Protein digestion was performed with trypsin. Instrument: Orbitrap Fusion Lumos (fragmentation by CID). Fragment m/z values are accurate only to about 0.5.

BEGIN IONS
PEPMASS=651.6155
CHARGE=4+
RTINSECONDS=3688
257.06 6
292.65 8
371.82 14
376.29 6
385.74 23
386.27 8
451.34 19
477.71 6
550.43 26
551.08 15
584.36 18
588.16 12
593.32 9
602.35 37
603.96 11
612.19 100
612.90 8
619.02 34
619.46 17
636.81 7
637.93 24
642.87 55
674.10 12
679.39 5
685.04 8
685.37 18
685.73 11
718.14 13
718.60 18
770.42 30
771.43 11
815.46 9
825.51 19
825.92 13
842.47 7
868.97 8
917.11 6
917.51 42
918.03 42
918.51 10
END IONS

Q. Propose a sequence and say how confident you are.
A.
* (tmtpro)-AHAWPSPYK(tmtpro)DYEVK(tmtpro) (prob. 99%)

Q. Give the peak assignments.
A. 257.06 [b2 2+], 292.65 [b3 2+], 376.29 [b1], 385.74 [b4 2+], 451.34 [y1], 477.71 [b6 2+], 550.43 [y2], 584.36 [b3], 588.16 [b10 3+], 612.19 [y10 3+], 679.39 [y3], 718.60 [b13 3+], 770.42 [b4], 771.43 [b4 M+1], 825.92 [y8 2+], 842.47 [y4], 868.97 [y9 2+], 917.51 [y10 2+]